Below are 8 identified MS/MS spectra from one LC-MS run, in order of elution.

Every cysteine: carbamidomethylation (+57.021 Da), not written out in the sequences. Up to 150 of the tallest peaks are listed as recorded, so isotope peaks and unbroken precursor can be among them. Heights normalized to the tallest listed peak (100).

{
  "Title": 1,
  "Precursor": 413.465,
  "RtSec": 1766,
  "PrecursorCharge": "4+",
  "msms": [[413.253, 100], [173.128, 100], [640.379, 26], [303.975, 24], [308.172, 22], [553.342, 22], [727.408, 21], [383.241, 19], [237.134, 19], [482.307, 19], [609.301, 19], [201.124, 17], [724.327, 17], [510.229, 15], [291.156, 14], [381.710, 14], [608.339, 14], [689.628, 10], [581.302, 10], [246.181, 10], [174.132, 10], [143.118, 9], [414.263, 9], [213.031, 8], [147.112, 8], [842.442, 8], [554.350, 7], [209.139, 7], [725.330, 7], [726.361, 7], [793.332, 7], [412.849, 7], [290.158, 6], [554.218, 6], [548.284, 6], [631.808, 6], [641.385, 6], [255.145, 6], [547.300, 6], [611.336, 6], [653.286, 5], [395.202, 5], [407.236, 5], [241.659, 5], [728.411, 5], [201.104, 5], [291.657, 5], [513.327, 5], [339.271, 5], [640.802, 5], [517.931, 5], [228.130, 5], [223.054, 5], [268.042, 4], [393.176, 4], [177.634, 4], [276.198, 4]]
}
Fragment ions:
147.112: y1
173.128: a2
174.132: a2 isotope
201.124: b2
209.139: int(VH-CO)
237.134: int(VH)
241.659: y4++
246.181: y2
308.172: int(AVH)
383.241: y3
395.202: int(AVHS)
482.307: y4
553.342: y5
554.350: y5 isotope
631.808: y12-H2O++
640.379: y6
641.385: y6 isotope
727.408: y7
728.411: y7 isotope
842.442: y8
Best hit: TVAVHSDVDSSAVHVK
Confidence: very high, 99%

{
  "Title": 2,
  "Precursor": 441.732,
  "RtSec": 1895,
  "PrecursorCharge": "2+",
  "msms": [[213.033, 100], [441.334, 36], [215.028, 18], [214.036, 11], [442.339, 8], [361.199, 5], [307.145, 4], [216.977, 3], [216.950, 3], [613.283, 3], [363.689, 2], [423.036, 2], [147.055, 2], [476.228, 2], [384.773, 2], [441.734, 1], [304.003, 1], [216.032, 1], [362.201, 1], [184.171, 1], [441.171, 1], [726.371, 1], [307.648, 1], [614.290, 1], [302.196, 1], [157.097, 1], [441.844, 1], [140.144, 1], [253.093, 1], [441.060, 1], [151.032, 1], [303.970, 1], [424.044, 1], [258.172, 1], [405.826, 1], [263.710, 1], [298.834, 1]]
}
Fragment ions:
157.097: b2
307.145: y4++
307.648: y4++ isotope
361.199: y2
362.201: y2 isotope
363.689: y5++
441.734: precursor++
476.228: y3
613.283: y4
614.290: y4 isotope
726.371: y5
Best hit: GVIHDWR
Confidence: high, 90%

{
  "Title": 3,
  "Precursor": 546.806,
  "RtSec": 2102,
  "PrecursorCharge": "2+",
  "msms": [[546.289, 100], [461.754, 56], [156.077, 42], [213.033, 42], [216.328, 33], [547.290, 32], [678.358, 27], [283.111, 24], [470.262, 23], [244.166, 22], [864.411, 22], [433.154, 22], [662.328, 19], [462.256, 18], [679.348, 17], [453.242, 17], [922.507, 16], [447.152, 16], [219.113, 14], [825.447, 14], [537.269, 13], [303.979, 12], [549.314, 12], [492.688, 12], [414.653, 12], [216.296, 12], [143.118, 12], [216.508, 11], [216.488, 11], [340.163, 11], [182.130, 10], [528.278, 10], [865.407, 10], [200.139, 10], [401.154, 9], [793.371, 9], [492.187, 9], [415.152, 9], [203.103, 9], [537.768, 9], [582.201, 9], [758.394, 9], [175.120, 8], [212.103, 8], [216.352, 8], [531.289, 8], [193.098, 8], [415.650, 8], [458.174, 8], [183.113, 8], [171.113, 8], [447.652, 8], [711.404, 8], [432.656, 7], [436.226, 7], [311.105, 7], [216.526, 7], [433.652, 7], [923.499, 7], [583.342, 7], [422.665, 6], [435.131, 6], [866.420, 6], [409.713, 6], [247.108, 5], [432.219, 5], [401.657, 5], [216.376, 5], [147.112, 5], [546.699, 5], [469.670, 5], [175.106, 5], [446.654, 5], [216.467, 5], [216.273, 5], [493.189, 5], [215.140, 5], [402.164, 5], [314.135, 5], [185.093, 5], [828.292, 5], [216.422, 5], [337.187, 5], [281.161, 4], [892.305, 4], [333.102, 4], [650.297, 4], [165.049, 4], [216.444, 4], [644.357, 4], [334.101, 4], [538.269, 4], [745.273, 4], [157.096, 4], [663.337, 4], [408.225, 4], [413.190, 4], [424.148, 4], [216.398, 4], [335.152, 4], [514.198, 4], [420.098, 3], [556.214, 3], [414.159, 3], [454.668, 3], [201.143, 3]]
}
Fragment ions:
143.118: a2
147.112: y1
171.113: b2
244.166: y2
340.163: int(PNQ)
461.754: y8++
462.256: y8++ isotope
470.262: y4
583.342: y5
711.404: y6
825.447: y7
922.507: y8
Best hit: AVPNQIPEPK
Confidence: very high, 99%

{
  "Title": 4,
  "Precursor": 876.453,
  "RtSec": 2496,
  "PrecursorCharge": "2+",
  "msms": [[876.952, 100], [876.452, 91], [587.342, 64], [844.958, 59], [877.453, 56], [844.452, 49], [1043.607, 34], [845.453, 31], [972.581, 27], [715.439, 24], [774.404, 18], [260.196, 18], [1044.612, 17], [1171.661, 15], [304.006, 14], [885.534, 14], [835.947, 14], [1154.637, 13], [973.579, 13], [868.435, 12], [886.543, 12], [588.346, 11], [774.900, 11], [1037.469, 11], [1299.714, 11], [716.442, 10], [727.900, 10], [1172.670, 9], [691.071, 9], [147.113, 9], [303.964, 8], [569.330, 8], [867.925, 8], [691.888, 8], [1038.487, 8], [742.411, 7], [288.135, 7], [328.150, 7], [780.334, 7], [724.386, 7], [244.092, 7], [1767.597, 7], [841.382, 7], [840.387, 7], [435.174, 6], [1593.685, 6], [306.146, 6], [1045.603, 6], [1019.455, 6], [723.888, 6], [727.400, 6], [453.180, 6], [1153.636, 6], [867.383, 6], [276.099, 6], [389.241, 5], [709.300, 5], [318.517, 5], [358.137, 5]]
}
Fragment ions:
147.113: y1
260.196: y2
276.099: int(M(+15.99)Q)
288.135: b3-H2O
306.146: b3
328.150: int(PTE)
389.241: y3
435.174: b4-H2O
453.180: b4
569.330: y5-H2O
587.342: y5
588.346: y5 isotope
691.888: y13-CH4SO++
709.300: b6
715.439: y6
716.442: y6 isotope
723.888: y13++
724.386: y13++ isotope
742.411: y14-CH4SO++
774.404: y14++
774.900: y14++ isotope
780.334: b7
844.452: precursor-CH4SO++
844.958: precursor-CH4SO++ isotope
845.453: precursor-CH4SO++ 2nd isotope
867.383: b8
867.925: precursor-NH3++
876.452: precursor++
876.952: precursor++ isotope
877.453: precursor++ 2nd isotope
885.534: y8
886.543: y8 isotope
972.581: y9
973.579: y9 isotope
1019.455: b10-H2O
1037.469: b10
1043.607: y10
1044.612: y10 isotope
1153.636: y11-H2O
1154.637: y11-NH3
1171.661: y11
1172.670: y11 isotope
1299.714: y12
Best hit: GFTM(+15.99)QQASGIKPTELK
Confidence: very high, 99%

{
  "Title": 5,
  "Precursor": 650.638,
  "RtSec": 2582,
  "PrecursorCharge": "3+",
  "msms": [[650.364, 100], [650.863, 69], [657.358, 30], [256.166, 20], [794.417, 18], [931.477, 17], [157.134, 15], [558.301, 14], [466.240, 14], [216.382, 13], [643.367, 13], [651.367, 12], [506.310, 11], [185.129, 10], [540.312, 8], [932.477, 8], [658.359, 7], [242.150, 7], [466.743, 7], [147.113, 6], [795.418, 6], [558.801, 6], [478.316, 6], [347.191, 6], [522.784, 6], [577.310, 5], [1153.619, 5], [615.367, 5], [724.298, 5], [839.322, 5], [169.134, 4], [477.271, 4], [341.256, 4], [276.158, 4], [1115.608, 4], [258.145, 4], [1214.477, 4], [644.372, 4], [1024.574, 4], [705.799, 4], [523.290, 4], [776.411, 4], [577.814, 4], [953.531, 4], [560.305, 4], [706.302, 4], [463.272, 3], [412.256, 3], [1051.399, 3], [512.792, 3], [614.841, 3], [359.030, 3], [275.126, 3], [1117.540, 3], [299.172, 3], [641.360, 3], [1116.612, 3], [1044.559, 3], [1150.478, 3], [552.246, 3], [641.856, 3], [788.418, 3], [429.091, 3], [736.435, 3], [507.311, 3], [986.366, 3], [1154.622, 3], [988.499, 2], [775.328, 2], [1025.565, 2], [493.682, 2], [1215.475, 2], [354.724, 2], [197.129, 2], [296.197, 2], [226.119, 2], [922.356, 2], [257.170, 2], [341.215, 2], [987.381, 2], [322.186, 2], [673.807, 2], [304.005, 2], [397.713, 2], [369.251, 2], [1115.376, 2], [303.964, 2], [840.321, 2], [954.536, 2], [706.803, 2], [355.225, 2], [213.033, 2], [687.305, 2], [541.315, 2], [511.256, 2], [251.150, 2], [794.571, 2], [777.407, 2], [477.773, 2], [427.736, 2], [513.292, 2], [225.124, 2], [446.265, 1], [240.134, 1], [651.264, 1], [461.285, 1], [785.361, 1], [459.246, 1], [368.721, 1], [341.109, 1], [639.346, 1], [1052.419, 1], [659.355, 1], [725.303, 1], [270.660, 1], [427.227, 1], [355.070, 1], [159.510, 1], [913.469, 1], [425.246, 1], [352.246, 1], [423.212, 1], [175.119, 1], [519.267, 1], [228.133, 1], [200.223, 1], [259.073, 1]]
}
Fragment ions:
175.119: y1
225.124: b2-NH3
242.150: b2
341.215: b3
412.256: b4
493.682: y8++
540.312: b5
541.315: b5 isotope
552.246: y4
705.799: y12++
706.302: y12++ isotope
706.803: y12++ 2nd isotope
724.298: y6
725.303: y6 isotope
736.435: b7
775.328: y7-CH4SO
839.322: y7
840.321: y7 isotope
922.356: y8-CH4SO
986.366: y8
1051.399: y9-CH4SO
1214.477: y10
1215.475: y10 isotope
Best hit: IQVAQPVVEM(+15.99)DGDEM(+15.99)TR
Confidence: high, 90%

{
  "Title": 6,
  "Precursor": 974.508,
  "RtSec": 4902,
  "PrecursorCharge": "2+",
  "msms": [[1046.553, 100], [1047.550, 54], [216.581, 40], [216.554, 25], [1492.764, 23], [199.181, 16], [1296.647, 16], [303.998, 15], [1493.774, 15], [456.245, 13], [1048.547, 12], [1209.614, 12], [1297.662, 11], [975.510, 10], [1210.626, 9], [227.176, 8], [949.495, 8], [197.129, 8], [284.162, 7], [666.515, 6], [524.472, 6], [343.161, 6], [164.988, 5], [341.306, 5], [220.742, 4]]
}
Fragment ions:
197.129: int(PV)
199.181: a2
227.176: b2
284.162: int(PVS)
343.161: int(LND)
456.245: b4
949.495: y8
1046.553: y9
1047.550: y9 isotope
1048.547: y9 2nd isotope
1209.614: y10
1210.626: y10 isotope
1296.647: y11
1492.764: y13
1493.774: y13 isotope
Best hit: ILNDPVSYPPTFSQELK
Confidence: high, 90%

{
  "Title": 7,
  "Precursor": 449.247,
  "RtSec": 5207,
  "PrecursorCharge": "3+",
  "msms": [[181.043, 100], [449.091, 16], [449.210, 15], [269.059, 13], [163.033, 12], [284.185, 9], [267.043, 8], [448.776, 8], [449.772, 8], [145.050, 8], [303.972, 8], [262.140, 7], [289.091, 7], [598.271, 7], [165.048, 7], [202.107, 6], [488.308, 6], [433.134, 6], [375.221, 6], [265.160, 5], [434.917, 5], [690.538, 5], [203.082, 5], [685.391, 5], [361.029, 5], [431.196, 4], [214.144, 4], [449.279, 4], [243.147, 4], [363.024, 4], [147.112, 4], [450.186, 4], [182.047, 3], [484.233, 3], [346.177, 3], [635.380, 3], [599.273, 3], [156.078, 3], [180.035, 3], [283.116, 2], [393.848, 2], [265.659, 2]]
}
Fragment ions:
147.112: y1
262.140: y2
375.221: y3
484.233: b5
488.308: y4
598.271: b6
599.273: b6 isotope
635.380: y5
Best hit: AHGFANLFILDK
Confidence: high, 90%

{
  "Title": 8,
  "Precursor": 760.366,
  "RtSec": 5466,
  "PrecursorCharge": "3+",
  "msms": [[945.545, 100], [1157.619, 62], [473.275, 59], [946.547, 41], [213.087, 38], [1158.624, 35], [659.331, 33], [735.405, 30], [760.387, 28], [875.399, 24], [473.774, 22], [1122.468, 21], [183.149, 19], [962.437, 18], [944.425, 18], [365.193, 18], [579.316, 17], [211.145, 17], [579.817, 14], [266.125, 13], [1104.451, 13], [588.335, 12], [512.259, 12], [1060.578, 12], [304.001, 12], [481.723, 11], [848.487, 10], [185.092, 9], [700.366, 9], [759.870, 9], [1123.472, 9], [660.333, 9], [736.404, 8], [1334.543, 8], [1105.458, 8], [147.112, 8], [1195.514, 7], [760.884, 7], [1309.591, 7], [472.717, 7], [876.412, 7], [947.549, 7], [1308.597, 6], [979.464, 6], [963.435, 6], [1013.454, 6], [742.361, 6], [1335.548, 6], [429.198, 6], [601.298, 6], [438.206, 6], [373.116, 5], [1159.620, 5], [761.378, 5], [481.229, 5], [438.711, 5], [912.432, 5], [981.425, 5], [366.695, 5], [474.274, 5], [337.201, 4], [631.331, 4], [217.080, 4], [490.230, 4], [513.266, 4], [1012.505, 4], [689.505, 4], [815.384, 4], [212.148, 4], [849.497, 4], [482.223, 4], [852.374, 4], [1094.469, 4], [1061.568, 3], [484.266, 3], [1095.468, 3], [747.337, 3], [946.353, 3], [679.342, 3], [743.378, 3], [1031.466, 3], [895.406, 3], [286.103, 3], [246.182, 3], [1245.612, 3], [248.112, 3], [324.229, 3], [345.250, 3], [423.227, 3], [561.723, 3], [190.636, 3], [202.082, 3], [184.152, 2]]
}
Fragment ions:
147.112: y1
183.149: int(PL-CO)
184.152: int(PL-CO) isotope
185.092: int(PD-CO)
211.145: int(PL)
212.148: int(PL) isotope
213.087: int(PD)
217.080: int(TD)
246.182: y2
248.112: b3-H2O
266.125: b3
337.201: a4
345.250: y3
365.193: b4
373.116: int(CPD)
423.227: int(PDPL)
429.198: b8-H2O++
438.206: b8++
438.711: b8++ isotope
472.717: b9-H2O++
473.275: y8++
473.774: y8++ isotope
474.274: y8++ 2nd isotope
481.723: b9++
482.223: b9++ isotope
484.266: a5
490.230: int(FNEV)
512.259: b5
513.266: b5 isotope
579.316: y10++
579.817: y10++ isotope
588.335: y5
601.298: int(PLFNE)
631.331: a6
659.331: b6
660.333: b6 isotope
700.366: int(PLFNEV)
735.405: y6
736.404: y6 isotope
742.361: b7-H2O
848.487: y7
849.497: y7 isotope
875.399: b8
944.425: b9-H2O
945.545: y8
946.547: y8 isotope
947.549: y8 2nd isotope
962.437: b9
963.435: b9 isotope
1094.469: a10
1095.468: a10 isotope
1104.451: b10-H2O
1105.458: b10-H2O isotope
1122.468: b10
1123.472: b10 isotope
1157.619: y10
1158.624: y10 isotope
1159.620: y10 2nd isotope
1334.543: b12
1335.548: b12 isotope
Best hit: GAHVFFTDSCPDPLFNEVVK
Confidence: very high, 99%

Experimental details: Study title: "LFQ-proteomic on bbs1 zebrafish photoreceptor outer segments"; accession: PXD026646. The origin of the sample is Danio rerio. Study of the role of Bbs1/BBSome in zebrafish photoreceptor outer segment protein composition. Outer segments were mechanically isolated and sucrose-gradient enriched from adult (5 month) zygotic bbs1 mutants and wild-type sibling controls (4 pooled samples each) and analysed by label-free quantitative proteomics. The sample: material: photoreceptor outer segments (retina); genotype: wild type sibling; time: adult, 5 months; extract: sucrose gradient enriched outer segments. The proteins had been digested by trypsin. Recorded with HCD fragmentation (instrument: Q Exactive HF).